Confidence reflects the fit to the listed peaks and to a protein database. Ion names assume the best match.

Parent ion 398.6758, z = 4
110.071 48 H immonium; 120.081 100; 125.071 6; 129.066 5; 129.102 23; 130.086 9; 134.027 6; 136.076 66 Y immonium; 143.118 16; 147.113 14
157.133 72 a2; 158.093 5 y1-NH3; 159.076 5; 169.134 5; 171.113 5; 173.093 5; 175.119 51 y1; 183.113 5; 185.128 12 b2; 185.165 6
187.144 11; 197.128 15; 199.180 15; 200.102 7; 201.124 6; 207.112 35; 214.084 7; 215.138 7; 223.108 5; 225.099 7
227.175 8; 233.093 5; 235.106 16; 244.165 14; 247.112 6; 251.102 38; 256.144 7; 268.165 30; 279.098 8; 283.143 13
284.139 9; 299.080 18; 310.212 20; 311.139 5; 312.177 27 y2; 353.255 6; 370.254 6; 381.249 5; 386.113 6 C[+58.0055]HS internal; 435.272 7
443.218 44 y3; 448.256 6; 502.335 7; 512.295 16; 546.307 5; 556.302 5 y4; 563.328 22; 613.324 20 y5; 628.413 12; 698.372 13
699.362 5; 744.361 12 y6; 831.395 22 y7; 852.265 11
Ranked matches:
1) ALDYC[+58.0055]HSMGIMHR: 99%
Mods: carboxymethylation on C5; Theoretical neutral mass: 1590.6741 Da; Precursor mass error: -0.0 ppm; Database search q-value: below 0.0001

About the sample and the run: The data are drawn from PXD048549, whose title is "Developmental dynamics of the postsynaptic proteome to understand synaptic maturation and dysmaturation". The study's record names Callithrix jacchus and Mus musculus. Conditions of this sample: health: normal; time: adult; extract: postsynaptic density fraction. The proteins had been digested by trypsin. The measurements used Q Exactive HF-X as the mass spectrometer and HCD for fragmentation.